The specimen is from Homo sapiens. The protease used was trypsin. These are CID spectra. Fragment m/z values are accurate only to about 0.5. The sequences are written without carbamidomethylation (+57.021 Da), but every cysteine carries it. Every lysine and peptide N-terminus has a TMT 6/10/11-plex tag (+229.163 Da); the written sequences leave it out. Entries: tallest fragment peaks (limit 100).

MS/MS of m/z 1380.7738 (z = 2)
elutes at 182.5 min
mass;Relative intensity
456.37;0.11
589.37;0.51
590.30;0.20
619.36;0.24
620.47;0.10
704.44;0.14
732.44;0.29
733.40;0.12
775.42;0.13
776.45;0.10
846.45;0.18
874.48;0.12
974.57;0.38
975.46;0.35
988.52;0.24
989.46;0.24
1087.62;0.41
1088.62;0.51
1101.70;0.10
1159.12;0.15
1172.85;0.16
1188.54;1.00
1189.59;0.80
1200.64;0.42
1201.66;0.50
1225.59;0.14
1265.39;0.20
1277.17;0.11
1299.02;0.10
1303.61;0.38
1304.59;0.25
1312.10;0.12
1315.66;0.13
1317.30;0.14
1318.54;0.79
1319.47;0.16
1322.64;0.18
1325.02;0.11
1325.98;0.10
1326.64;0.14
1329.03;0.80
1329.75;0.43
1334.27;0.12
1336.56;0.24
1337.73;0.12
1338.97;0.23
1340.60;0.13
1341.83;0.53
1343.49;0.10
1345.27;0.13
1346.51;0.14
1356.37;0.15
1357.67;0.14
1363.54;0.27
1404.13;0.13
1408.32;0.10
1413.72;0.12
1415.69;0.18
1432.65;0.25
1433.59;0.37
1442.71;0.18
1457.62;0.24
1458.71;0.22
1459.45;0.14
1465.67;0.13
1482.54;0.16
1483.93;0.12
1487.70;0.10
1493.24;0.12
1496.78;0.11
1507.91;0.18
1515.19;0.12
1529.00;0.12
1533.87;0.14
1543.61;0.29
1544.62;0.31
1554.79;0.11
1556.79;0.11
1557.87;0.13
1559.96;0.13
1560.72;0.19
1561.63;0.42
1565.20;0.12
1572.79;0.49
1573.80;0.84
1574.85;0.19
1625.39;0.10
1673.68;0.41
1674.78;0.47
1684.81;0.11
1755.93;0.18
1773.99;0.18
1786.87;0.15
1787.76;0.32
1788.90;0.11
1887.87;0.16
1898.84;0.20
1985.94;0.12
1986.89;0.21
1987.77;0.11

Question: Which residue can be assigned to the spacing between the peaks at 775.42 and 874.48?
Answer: The gap amounts to 99.06; the matching residue is valine (V) at residue mass 99.07.

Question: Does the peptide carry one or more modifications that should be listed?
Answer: No, there is none to report.

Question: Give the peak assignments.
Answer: [(589.37, "y5"), (775.42, "y7 +AD"), (874.48, "y8 +V"), (988.52, "y9 +N"), (1101.70, "y10 +L"), (1188.54, "y11 +S"), (1303.61, "y12 +D"), (1432.65, "y13 +E"), (1560.72, "y14 +Q"), (1673.68, "y15 +L"), (1786.87, "y16 +L"), (456.37, "b2 +II"), (619.36, "b3 +Y"), (732.44, "b4 +L"), (846.45, "b5 +N"), (974.57, "b6 +Q"), (1087.62, "b7 +L"), (1200.64, "b8 +L"), (1572.79, "b11 +QED"), (1985.94, "b15"), (1554.79, "b11-H2O"), (1755.93, "b13-NH3"), (704.44, "a4 or y6"), (590.30, "y5 13C"), (620.47, "b3 13C"), (733.40, "b4 13C"), (1189.59, "y11 13C"), (1304.59, "y12 13C"), (1674.78, "y15 13C")]

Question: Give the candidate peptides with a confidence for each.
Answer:
1. IIYLNQLLQEDSLNVADLTSLR: very strong, 99%

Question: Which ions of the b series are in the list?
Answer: b2, b3, b4, b5, b6, b7, b8, b11 and b15.

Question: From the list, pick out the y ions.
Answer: y5, y7, y8, y9, y10, y11, y12, y13, y14, y15 and y16.

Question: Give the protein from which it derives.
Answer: Proteasome activator complex subunit 2 (PSME2, Q9UL46), residues 40 to 61.

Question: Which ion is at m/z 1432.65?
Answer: The peak at m/z 1432.65 belongs to y13, i.e. the last 13 residues (EDSLNVADLTSLR), charge 1+.